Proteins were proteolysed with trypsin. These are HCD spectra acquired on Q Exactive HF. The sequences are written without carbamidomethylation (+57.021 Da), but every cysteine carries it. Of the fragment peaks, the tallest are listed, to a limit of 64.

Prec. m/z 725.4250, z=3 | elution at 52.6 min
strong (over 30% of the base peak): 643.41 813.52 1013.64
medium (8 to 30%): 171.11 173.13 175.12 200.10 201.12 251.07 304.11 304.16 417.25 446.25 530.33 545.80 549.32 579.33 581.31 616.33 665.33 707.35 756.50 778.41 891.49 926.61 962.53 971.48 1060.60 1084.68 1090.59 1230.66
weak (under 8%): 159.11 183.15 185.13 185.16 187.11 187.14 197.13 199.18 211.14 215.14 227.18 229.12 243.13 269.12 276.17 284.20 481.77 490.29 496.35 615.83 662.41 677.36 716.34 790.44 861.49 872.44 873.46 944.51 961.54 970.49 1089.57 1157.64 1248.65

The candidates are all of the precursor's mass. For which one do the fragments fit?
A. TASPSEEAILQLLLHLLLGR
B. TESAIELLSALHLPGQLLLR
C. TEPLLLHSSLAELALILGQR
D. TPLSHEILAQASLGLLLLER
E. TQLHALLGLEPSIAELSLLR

D

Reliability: secure, 98%
Fragment assignments:
- 171.11: a(2)
- 173.13: int. LS-CO
- 175.12: y(1)
- 183.15: int. PL-CO
- 185.13: int. LA
- 199.18: int. IL-CO
- 200.10: int. AQ
- 201.12: int. LS
- 211.14: int. PL
- 215.14: int. EI-CO
- 227.18: int. IL
- 243.13: int. EI
- 284.20: a(3)
- 304.16: y(2)
- 417.25: y(3)
- 446.25: b(8)++
- 481.77: b(9)++
- 530.33: y(4)
- 545.80: b(10)++
- 581.31: b(11)++
- 615.83: b(12)-H2O++
- 616.33: b(12)-NH3++
- 643.41: y(5)
- 665.33: b(6)
- 677.36: int. PLSHEI
- 756.50: y(6)
- 778.41: b(7)
- 813.52: y(7)
- 891.49: b(8)
- 926.61: y(8)
- 962.53: b(9)
- 1013.64: y(9)
- 1084.68: y(10)
- 1090.59: b(10)
- 1230.66: b(12)-H2O
- 1248.65: b(12)